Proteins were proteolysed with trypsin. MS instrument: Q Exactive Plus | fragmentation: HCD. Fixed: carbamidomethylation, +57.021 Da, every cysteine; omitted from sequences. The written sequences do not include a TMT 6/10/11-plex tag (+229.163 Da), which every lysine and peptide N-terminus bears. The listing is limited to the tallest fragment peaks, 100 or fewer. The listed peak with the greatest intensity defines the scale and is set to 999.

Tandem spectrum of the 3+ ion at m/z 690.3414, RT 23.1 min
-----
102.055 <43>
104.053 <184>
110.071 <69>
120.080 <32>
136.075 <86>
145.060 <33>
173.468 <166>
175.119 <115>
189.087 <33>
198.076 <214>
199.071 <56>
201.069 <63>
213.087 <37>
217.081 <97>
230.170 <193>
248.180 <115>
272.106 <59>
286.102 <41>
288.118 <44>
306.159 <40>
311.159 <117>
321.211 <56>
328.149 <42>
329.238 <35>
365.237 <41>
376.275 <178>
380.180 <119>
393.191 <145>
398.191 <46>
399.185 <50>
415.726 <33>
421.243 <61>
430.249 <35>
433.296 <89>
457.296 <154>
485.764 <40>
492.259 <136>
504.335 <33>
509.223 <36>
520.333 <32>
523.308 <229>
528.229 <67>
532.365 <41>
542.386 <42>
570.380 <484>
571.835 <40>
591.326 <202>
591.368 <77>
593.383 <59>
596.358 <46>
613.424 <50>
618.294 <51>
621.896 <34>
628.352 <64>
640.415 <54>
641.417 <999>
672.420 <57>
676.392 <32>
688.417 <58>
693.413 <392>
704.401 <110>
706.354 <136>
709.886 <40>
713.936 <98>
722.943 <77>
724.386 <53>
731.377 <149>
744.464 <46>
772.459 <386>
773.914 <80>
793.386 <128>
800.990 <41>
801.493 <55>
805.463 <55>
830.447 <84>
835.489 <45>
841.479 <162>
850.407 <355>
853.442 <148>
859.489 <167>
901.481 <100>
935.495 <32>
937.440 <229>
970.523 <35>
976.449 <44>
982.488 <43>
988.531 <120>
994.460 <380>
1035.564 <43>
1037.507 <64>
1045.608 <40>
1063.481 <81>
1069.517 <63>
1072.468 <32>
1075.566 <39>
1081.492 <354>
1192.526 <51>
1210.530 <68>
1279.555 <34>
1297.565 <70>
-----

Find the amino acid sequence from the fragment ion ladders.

The neutral mass is 2068.002 Da for the 3+ precursor at m/z 690.3414.

Stepping through the y ions from the C-terminus, beginning from water plus a proton (19.018):
y1 175.119: +156.101 = R
y2 306.159: +131.040 = M
y3 393.191: +87.032 = S
y4 492.259: +99.068 = V
y5 591.326: +99.067 = V
y6 706.354: +115.028 = D
y7 793.386: +87.032 = S
y8 850.407: +57.021 = G
y9 937.440: +87.033 = S
y10 994.460: +57.020 = G
y11 1081.492: +87.032 = S
y12 1210.530: +129.038 = E
y13 1297.565: +87.035 = S
Delta (MH+ - last y): 771.44 = a stretch that the mass alone does not identify

Start at 1.007 (a proton) and follow the b series from the N-terminus:
b1 329.238: +328.231 = V with the terminal +229.16
b(n) 457.296: +128.058 = a gap consistent with Q, or A + G
b(n) 570.380: +113.084 = L/I
b(n) 641.417: +71.037 = A
b(n) 772.459: +131.042 = M
b(n) 859.489: +87.030 = S
b(n) 988.531: +129.042 = E
b(n) 1075.566: +87.035 = S

From these steps alone: V<gap 128.058>LAMSESGSGSDVVSMR. L is written for L/I.

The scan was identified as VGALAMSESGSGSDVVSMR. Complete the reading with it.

128.058: GA, 128.059 by calculation
Peptide mass: 2068.013 Da (calculated).

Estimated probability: 0.99
Labelled peaks: b5 641.417, b4 570.380, b6 772.459, y10 994.460, y8 850.407, y11 1081.492, y9 937.440, y5 591.326, whole tag 230.170, imm. M 104.053, b7 859.489, b7-H2O 841.479, b3 457.296, y3 393.191, y6 706.354, y4 492.259, y7 793.386, b8 988.531, y1 175.119, internal SE 217.081, y11-H2O 1063.481, y13 1297.565, y12 1210.530, internal SE-H2O 199.071, y12-H2O 1192.526, a5 613.424, a6 744.464, y10-H2O 976.449, imm. E 102.055, a4 542.386, y2 306.159, b9 1075.566, b1 329.238, b8-H2O 970.523, y13-H2O 1279.555, internal SG 145.060, internal SE-CO 189.087